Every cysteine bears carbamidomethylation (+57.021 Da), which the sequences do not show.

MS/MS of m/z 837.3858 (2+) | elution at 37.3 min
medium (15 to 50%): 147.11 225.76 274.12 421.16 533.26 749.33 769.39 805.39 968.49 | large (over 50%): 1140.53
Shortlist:
- ICM[Oxidation]LGDAQHVGEAEK [99%]
PTMs: oxidation on M3 | Formula: C68H112N20O25S2 | Precursor mass error: +1.3 ppm | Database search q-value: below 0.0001 | Precursor neutral mass: 1672.757 Da | Residues whose order the peaks leave open: I1-C2, G5-D6, A7-Q8, H9-V10, G11-E14
Annotated peaks:
147.11 → y1
274.12 → b2
421.16 → b3
533.26 → y5
769.39 → y7
805.39 → precursor-CH4SO^2+
968.49 → y9
1140.53 → y11

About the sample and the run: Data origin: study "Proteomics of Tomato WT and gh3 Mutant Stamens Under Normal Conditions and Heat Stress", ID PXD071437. The sample was sourced from Solanum lycopersicum. Recorded for this sample: strain: Micro-Tom; material: stamens from 10 mm floral buds. For digestion, trypsin was used. MS instrument: Q Exactive.